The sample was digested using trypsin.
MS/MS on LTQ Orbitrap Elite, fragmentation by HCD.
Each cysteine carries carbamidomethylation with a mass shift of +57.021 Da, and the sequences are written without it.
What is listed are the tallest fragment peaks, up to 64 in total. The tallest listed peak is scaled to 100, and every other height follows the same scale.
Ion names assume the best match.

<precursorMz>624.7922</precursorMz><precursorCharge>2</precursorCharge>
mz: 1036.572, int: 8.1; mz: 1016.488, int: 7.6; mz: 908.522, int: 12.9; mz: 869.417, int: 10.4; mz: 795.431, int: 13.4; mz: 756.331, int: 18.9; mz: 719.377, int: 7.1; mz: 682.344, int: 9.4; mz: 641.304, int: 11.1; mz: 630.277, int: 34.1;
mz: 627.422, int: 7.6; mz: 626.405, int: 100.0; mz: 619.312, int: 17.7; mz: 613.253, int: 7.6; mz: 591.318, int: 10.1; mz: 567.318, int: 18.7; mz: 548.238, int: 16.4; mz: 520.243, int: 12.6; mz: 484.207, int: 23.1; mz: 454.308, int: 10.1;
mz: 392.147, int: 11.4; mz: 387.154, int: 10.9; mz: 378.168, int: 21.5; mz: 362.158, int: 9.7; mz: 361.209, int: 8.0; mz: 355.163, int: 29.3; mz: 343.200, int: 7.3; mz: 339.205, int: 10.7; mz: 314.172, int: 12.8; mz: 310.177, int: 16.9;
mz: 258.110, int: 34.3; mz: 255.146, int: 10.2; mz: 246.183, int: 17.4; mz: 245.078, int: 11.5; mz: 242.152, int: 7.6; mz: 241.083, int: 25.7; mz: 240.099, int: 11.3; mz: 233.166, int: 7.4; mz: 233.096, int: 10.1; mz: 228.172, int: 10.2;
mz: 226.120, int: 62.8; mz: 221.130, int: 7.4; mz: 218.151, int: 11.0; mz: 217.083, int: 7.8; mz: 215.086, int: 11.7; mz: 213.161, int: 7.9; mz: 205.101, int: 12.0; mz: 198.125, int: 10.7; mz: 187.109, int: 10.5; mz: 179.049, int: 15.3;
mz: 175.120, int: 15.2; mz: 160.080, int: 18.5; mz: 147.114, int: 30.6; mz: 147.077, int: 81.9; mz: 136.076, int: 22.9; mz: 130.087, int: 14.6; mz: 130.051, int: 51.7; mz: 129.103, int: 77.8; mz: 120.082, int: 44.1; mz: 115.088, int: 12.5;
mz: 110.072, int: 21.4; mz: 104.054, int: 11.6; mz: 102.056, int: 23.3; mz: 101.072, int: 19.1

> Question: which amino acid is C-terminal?
Lysine [K].

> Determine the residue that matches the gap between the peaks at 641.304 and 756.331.
The interval measures 115.027 and matches aspartate (D), residue mass 115.027.

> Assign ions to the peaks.
104.05 is imm(M), 110.07 is imm(H), 120.08 is imm(F), 129.10 is y1-H2O, 130.09 is y1-NH3, 147.11 is y1, 205.10 is a2, 215.09 is b2-H2O, 218.15 is y2, 233.10 is b2, 362.16 is b3-H2O, 641.30 is y6, 756.33 is y7, 869.42 is y8, 1016.49 is y9

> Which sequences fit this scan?
MTFIDGHNDAK
Chance of being right: 99%
Alternatives: none
Apparently also in the isolation window: IPQIIQNHQR, charge 2, m/z 623.86; its peaks: 175.12 is y1, 339.21 is b3, 682.34 is y5, 795.43 is y6, 1036.57 is y8